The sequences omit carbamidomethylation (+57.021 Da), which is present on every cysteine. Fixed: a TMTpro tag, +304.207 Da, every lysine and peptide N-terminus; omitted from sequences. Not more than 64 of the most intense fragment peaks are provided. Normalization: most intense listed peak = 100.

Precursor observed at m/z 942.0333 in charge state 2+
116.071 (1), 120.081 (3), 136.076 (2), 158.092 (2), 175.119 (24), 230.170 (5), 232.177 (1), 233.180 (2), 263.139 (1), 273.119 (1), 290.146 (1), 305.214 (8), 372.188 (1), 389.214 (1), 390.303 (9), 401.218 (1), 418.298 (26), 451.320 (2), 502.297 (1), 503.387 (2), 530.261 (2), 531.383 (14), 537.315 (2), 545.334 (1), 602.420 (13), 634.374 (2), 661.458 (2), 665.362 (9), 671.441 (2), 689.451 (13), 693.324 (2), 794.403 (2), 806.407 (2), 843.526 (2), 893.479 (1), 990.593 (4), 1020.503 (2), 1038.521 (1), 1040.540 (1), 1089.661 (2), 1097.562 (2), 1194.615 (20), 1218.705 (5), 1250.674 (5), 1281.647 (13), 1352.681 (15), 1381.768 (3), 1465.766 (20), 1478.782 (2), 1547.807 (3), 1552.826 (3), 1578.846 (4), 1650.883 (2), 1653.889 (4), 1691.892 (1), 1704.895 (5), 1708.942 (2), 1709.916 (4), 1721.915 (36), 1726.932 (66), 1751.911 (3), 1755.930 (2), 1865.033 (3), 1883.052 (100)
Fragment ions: 175.119 = y1+ +R; 290.146 = y2+ +D; 389.214 = y3+ +V; 502.297 = y4+ +I; 665.362 = y5+ +Y; 794.403 = y6+ +E; 893.479 = y7+ +V; 1040.540 = y8+ +F; 1097.562 = y9+ +G; 1194.615 = y10+ +P; 1281.647 = y11+ +S; 1352.681 = y12+ +A; 1465.766 = y13+ +L; 418.298 = b1+ +L; 531.383 = b2+ +L; 602.420 = b3+ +A; 689.451 = b4+ +S; 843.526 = b6+ +PG; 990.593 = b7+ +F; 1089.661 = b8+ +V; 1218.705 = b9+ +E; 1381.768 = b10+ +Y; 1708.942 = b13+ +IVD; 158.092 = y1-NH3+; 273.119 = y2-NH3+; 372.188 = y3-NH3+; 671.441 = b4-H2O+; 390.303 = a1+; 503.387 = a2+; 661.458 = a4+; 1883.052 = p+; 401.218 = PGFV internal; 530.261 = PGFVE internal; 693.324 = PGFVEY internal; 120.081 = Imm-F; 136.076 = Imm-Y; 305.214 = cleaved tag
Hits:
1) LLASPGFVEYIVDR 0.99
Molecular formula: C82[13C]7H140N18[15N]2O24
Theoretical neutral mass: 1882.0525 Da
Mass error: -0.2 ppm
Matched intensity: 67%
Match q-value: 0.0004
From protein: 26S proteasome non-ATPase regulatory subunit 5 (PSMD5, A0A9F2Q2Y2)
Taxon: Python bivittatus
Neutral mass: 1882.052 Da

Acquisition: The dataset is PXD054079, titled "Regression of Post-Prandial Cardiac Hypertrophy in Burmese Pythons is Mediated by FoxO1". Taxon: Python bivittatus. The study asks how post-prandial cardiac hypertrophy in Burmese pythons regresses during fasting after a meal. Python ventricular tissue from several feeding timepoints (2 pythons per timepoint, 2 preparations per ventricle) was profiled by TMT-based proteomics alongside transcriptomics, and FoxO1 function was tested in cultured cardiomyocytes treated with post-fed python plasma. Experimental condition: material: heart ventricle tissue; mixed: pooled feeding timepoints (TMT multiplex). Digestion was done with trypsin. Instrument for these spectra: Q Exactive HF-X. The peak lists were processed by MaxQuant, which moves fragments of known charge to their 1+ m/z.